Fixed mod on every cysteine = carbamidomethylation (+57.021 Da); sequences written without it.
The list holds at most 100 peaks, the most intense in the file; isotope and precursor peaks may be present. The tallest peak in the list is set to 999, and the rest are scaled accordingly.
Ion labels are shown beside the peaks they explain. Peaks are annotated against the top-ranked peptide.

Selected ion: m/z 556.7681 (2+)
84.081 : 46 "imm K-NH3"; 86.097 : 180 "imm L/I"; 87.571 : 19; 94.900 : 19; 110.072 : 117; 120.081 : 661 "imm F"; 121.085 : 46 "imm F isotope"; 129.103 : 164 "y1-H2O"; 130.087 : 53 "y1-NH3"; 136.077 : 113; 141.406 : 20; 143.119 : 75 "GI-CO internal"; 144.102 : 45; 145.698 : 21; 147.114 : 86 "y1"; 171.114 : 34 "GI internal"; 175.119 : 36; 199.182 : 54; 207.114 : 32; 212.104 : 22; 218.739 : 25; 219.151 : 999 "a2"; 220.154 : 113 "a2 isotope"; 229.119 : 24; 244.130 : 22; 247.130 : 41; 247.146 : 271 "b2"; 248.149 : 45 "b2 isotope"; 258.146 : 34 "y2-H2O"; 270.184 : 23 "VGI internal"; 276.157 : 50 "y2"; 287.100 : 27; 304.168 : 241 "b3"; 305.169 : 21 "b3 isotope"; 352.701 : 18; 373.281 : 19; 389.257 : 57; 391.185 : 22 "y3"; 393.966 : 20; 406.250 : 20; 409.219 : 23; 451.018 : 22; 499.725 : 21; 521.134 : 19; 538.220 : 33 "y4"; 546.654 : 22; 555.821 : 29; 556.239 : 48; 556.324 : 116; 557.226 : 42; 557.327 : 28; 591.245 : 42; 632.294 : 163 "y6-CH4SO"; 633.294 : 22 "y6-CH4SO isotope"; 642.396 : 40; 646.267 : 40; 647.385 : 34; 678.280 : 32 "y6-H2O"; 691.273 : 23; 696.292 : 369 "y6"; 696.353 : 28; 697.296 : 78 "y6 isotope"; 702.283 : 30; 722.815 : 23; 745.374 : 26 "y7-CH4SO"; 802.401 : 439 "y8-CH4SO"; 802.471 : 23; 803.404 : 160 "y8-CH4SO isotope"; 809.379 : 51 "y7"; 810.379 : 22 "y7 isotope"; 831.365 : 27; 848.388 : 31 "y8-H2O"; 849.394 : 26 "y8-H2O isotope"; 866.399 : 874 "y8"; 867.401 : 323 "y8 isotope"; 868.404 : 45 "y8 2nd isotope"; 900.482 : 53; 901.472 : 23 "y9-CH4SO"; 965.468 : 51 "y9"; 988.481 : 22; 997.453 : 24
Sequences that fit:
1) FVGIGTM(ox)DEK (0.99)
Molecular formula: C48H77N11O17S
Calculated mass: 1111.5220 Da
Intensity explained: 79%
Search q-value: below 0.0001
Order not fixed by the main ion series: G5-T6

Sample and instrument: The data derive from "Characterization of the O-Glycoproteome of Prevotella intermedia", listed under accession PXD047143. Taxon: Prevotella intermedia ATCC 25611 = DSM 20706. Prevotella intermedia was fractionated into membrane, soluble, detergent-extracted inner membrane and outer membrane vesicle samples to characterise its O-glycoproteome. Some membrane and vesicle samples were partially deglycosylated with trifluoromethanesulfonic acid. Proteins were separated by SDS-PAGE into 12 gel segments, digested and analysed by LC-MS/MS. Sample conditions: strain: ATCC 25611. Cleavage enzyme: trypsin. Note that the instrument was Orbitrap Fusion Lumos.